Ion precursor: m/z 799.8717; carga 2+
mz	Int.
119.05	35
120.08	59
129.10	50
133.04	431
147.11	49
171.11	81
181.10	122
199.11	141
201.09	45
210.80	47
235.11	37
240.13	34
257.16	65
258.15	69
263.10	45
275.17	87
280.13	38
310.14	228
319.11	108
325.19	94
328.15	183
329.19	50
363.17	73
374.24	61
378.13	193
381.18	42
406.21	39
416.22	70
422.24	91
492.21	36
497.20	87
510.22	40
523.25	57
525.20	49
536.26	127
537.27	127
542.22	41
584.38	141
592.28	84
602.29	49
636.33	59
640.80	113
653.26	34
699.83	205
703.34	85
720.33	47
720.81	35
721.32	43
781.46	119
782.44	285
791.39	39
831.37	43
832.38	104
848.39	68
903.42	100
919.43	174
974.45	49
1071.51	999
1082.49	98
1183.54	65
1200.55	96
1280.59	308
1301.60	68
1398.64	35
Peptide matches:
  EAPTEPAAETGESPGR | confident
PTMs: none
Monoisotopic mass: 1597.7220 Da
Precursor mass error: +4.3 ppm
Protein: Protein phosphatase 1 regulatory subunit 12B-like (LOC116303721, A0A6P8IQ22)
Specificity: one end was not made by the enzyme
Order taken from the database: E1-A2, G11-E12, P14-R16
Fragment assignments: 201.09 -> b2, 240.13 -> int PAA, 280.13 -> b3-H2O, 310.14 -> int PTE-H2O, 328.15 -> int PTE, 329.19 -> y3, 381.18 -> b4-H2O, 416.22 -> y4, 510.22 -> b5-H2O, 536.26 -> y11^2, 602.29 -> y6, 699.83 -> y14^2, 703.34 -> y7, 832.38 -> y8, 903.42 -> y9, 974.45 -> y10, 1071.51 -> y11, 1200.55 -> y12, 1301.60 -> y13, 1398.64 -> y14

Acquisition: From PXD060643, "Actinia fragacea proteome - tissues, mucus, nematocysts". This sample is of Actinia fragacea origin. Cleaved with trypsin. Precursors were fragmented using HCD; instrument: Q Exactive HF.